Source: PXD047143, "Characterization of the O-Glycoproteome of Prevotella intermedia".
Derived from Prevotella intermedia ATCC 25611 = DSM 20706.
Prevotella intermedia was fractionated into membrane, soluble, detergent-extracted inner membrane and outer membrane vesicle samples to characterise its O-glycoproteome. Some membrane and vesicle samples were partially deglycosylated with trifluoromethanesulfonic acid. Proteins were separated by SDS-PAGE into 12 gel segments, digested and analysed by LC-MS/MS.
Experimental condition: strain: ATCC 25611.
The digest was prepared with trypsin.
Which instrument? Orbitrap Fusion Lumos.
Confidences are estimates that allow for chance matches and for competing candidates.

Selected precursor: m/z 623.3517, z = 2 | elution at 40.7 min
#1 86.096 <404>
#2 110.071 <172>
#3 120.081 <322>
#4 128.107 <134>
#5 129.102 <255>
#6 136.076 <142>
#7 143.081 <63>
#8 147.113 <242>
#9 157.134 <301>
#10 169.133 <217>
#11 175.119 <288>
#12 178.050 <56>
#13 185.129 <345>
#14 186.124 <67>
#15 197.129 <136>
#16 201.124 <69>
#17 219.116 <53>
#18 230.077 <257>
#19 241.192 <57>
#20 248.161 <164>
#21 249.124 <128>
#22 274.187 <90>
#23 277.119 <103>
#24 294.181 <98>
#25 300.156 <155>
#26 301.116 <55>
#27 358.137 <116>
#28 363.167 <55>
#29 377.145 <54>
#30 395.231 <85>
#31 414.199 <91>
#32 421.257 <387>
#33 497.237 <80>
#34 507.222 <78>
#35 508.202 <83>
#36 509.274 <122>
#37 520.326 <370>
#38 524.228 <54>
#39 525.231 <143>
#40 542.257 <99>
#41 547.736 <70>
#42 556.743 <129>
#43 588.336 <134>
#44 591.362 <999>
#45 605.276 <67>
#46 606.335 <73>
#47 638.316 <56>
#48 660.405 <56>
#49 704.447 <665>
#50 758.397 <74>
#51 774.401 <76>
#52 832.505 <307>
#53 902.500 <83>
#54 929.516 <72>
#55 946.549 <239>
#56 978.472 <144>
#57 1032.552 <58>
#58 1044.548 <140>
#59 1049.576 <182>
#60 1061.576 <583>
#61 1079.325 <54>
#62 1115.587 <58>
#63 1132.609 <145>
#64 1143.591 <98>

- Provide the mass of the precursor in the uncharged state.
  1244.689 Da [(m/z − 1.00728) × 2].

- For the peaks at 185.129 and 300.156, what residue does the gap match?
  For a gap of 115.027, the match is aspartate (D), with residue mass 115.027.

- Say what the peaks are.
  y(1) at 175.12, y(2) at 274.19, y(3) at 421.26, y(4) at 520.33, y(5) at 591.36, y(6) at 704.45, y(7) at 832.51, y(8) at 946.55, y(9) at 1061.58, y(10) at 1132.61, b(2) at 185.13, b(3) at 300.16, b(4) at 414.20, b(5) at 542.26, y(8)-17 at 929.52, y(9)-17 at 1044.55, y(10)-17 at 1115.59, b(5)-17 at 525.23, b(6)-17 at 638.32, a(2) at 157.13, internal DN at 230.08, internal ADN at 301.12, internal DNQ at 358.14, immonium L/I at 86.10, immonium F at 120.08

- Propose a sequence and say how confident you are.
  LADNQLAVFVR, probability 0.99

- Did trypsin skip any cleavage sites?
  Zero missed sites.